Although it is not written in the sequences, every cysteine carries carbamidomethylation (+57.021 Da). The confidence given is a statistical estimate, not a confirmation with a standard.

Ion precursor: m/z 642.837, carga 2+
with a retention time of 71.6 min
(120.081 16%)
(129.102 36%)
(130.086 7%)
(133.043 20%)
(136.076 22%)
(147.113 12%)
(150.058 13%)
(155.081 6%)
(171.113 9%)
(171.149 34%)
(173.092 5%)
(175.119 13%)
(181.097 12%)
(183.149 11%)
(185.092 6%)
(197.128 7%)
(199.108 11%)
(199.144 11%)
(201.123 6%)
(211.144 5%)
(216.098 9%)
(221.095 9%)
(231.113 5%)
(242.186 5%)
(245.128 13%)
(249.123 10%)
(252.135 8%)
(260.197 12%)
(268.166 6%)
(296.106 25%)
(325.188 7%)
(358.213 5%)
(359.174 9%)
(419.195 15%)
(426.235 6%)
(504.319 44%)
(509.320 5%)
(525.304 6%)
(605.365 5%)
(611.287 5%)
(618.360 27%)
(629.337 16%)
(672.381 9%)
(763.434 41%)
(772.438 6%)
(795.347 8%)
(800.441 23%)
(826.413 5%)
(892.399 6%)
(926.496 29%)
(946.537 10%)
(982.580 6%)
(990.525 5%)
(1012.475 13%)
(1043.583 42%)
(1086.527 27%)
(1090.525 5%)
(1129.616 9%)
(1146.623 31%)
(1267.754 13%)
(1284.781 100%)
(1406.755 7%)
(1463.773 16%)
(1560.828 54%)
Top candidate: VVCYGTTPFLK
Confidence: 0.99
Mods: only the fixed ones
Monoisotopic mass: 1283.6584 Da
Stretches of unproven order: G5-T6, P8-F9
Fragment matches:
* 504.319 = y(4)
* 763.434 = y(7)
* 129.102 = y(1)-H2O
* 171.149 = a(2)
* 926.496 = y(8)
* 1086.527 = y(9)
* 136.076 = immonium Y
* 133.043 = immonium C(cam)
* 120.081 = immonium F
* 260.197 = y(2)
* 147.113 = y(1)
* 199.144 = b(2)
* 359.174 = b(3)
* 130.086 = y(1)-NH3
* 605.365 = y(5)
* 242.186 = y(2)-H2O
* 358.213 = int(PFL)

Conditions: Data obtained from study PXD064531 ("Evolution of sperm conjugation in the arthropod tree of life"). Recorded for this sample: organism: Cuerna striata; material: spermatostyles (pooled from several males); extract: SDS-PAGE gel slice, in-gel tryptic digest; fraction: gel slice 2. Cleavage enzyme: trypsin. These spectra were measured on Orbitrap Fusion Lumos.